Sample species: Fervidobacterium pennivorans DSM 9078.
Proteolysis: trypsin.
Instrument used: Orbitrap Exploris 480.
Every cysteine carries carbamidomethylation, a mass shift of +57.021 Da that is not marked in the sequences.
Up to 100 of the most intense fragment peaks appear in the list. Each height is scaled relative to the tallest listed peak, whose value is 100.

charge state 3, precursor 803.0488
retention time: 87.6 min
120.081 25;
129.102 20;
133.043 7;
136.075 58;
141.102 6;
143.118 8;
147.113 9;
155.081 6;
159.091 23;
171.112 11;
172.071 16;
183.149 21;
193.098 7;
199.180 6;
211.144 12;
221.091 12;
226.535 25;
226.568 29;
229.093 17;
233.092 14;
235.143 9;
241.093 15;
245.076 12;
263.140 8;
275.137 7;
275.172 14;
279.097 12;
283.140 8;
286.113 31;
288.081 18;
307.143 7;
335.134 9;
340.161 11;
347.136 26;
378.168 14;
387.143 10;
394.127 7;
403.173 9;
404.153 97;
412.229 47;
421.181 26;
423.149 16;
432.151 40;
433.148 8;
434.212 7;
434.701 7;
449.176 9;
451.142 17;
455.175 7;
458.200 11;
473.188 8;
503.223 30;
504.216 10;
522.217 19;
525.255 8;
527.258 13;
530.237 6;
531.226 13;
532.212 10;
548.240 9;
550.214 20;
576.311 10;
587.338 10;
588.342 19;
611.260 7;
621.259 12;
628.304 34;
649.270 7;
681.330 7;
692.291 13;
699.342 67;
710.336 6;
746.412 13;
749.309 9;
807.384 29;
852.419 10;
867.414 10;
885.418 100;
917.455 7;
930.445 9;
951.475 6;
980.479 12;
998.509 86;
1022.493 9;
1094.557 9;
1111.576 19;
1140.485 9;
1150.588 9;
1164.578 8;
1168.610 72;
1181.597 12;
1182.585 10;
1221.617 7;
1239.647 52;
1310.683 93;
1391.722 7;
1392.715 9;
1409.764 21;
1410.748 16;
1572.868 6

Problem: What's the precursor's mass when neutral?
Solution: By the relation M = (m/z − 1.00728) × 3, M is 2406.125 Da.

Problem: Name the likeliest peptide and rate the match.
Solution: GGNGYVGDDYVAAGIIWATDHGAK
How sure: near certain, 99%

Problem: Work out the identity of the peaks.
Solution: 129.102: y1-H2O | 136.075: imm Y | 143.118: int(VA-CO) | 147.113: y1 | 159.091: imm W | 171.112: int(VA) | 172.071: int(GN) | 193.098: int(GY-CO) | 221.091: int(GY) | 229.093: b3 | 235.143: int(YV-CO) | 263.140: int(YV) | 275.172: y3 | 279.097: int(DY) | 286.113: b4 | 288.081: int(GDD) | 335.134: int(NGY) | 378.168: int(DYV) | 394.127: int(DDY) | 412.229: y4 | 421.181: a5 | 432.151: b5-NH3 | 434.212: y8-H2O²⁺ | 434.701: y8-NH3²⁺ | 449.176: b5 | 527.258: y5 | 530.237: b6-H2O | 531.226: b6-NH3 | 548.240: b6 | 628.304: y6 | 681.330: y7-H2O | 699.342: y7 | 867.414: y8-H2O | 885.418: y8 | 930.445: y18²⁺ | 980.479: y9-H2O | 998.509: y9 | 1094.557: y10-NH3 | 1111.576: y10 | 1150.588: y11-H2O | 1168.610: y11 | 1221.617: y12-H2O | 1239.647: y12 | 1310.683: y13 | 1391.722: y14-H2O | 1392.715: y14-NH3 | 1409.764: y14